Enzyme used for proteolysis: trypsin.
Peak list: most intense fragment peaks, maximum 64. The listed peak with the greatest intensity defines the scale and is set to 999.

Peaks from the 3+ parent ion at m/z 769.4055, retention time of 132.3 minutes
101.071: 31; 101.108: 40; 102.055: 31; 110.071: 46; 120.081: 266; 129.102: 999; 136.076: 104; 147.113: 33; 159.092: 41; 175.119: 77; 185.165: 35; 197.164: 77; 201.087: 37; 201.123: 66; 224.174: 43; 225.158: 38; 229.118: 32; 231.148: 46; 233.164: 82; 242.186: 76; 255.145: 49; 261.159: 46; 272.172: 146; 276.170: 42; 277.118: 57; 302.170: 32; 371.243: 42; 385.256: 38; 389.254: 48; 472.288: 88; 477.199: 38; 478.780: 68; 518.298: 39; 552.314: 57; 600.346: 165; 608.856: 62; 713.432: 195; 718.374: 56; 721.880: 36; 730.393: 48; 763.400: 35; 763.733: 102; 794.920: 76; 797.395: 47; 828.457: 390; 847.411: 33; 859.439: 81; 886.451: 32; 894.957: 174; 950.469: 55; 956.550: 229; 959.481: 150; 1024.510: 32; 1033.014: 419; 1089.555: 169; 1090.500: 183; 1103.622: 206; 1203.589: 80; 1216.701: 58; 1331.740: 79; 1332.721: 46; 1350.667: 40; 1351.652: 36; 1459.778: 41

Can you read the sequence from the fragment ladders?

The precursor sits at m/z 769.4055 with charge 3+, so the neutral mass is 2305.195 Da.

y series, read from the C-terminus, starting from water plus a proton (19.018):
y1 175.119: +156.101 = R
y2 272.172: +97.053 = P
y3 385.256: +113.084 = L/I
y4 472.288: +87.032 = S
y5 600.346: +128.058 = Q
y6 713.432: +113.086 = L/I
y7 828.457: +115.025 = D
y8 956.550: +128.093 = K
y9 1103.622: +147.072 = F
y10 1216.701: +113.079 = L/I
y11 1331.740: +115.039 = D
Taking the last y ion from MH+ leaves 974.46 = residues not identified by this step

The b series is read from the N-terminus and starts from a proton (1.007):
b2 242.186: +241.179 = perhaps K + L/I (order unknown)
b3 389.254: +147.068 = F
b4 518.298: +129.044 = E
b6 718.374: +200.076 = perhaps A + E (order unknown)
b7 847.411: +129.037 = E
b9 1090.500: +243.089 = perhaps D + Q, or E + N, or G + W (order unknown)
b10 1203.589: +113.089 = L/I
b11 1350.667: +147.078 = F

Given the precursor mass, the b ion at 847.411 and the y ion at 1331.740 break bonds that are 128.06 apart: Q

These steps get as far as [gap 241.179]FE[gap 200.076]EQDLFKDLQSLPR, leaving the gaps open. Mass does not tell L from I, so L stands for either.

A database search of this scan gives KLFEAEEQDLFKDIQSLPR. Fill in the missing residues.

Gap 241.179 -> KL (241.179)
Gap 200.076 -> AE (200.080)
The peptide's calculated mass is 2305.195 Da.

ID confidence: firm
Matched peaks: imm(Q) at 101.07, a1 at 101.11, imm(E) at 102.06, imm(F) at 120.08, y1 at 175.12, int. EA at 201.09, int. SL at 201.12, b2-H2O at 224.17, b2-NH3 at 225.16, int. DL at 229.12, int. LF-CO at 233.16, b2 at 242.19, y2-NH3 at 255.15, int. LF at 261.16, y2 at 272.17, int. FK at 276.17, int. FE at 277.12, b3-H2O at 371.24, y3 at 385.26, b3 at 389.25, y4 at 472.29, int. FEAE at 477.20, y8²⁺ at 478.78, b4 at 518.30, y9²⁺ at 552.31, y5 at 600.35, y10²⁺ at 608.86, y6 at 713.43, b6 at 718.37, y12-NH3²⁺ at 721.88, y12²⁺ at 730.39, precursor-H2O³⁺ at 763.40, precursor-NH3³⁺ at 763.73, y13²⁺ at 794.92, b13²⁺ at 797.40, y7 at 828.46, b7 at 847.41, y14²⁺ at 859.44, y15-NH3²⁺ at 886.45, y15²⁺ at 894.96, y16-H2O²⁺ at 950.47, y8 at 956.55, y16²⁺ at 959.48, y17-NH3²⁺ at 1024.51, y17²⁺ at 1033.01, y18²⁺ at 1089.56, b9 at 1090.50, y9 at 1103.62, b10 at 1203.59, y10 at 1216.70, y11 at 1331.74, b11 at 1350.67, y12 at 1459.78